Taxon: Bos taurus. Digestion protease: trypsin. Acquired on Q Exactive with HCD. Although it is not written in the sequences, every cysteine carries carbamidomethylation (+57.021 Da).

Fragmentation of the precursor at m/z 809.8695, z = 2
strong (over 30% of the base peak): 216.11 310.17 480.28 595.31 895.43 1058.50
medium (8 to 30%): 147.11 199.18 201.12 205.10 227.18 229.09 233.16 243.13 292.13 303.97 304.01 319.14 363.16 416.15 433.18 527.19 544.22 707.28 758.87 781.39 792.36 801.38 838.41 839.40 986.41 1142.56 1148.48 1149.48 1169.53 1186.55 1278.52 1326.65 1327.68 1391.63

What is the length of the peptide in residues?
14 residues.

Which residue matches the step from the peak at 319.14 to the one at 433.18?
The spacing comes out at 114.04. That corresponds to asparagine (N), residue mass 114.04.

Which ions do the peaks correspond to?
147.11	y1
205.10	b2
229.09	internal NN
292.13	internal QY
310.17	y2
319.14	b3
416.15	b4-17
433.18	b4
480.28	y4
544.22	b5-17
595.31	y5
707.28	b6-17
781.39	y6
838.41	y7
895.43	y8
1058.50	y9
1169.53	y10-17
1186.55	y10

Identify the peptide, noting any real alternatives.
- FGNNQYGGWN[Deamidated]GIYK (99%)

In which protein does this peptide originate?
Arylsulfatase L (ARSL, A0AAA9SHX7), residues 359 to 372.